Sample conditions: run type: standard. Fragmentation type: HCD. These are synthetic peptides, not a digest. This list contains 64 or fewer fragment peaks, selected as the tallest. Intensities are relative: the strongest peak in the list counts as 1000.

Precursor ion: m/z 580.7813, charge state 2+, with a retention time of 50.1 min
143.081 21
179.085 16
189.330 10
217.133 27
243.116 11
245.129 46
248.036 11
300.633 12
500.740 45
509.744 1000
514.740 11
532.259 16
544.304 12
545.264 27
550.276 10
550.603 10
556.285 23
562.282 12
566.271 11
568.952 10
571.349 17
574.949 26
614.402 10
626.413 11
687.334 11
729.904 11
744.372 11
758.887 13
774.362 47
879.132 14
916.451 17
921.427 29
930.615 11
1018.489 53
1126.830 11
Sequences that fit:
1) AAPFSMFSFR 99%
Modifications: none; Chemical formula: C55H77N13O13S; Theoretical neutral mass: 1159.5485 Da; Mass error: -0.3 ppm; Matched intensity: 81%; Bond coverage: 6 of 9; Neutral mass: 1159.548 Da; Residues whose order the peaks leave open: F7-R10
Fragment annotation: 556.285 [y4], 687.334 [y5], 774.362 [y6], 921.427 [y7], 1018.489 [y8], 509.744 [y8 2+], 545.264 [y9 2+], 143.081 [b2], 500.740 [y8-H2O 2+], 217.133 [internal PF-CO], 245.129 [internal PF]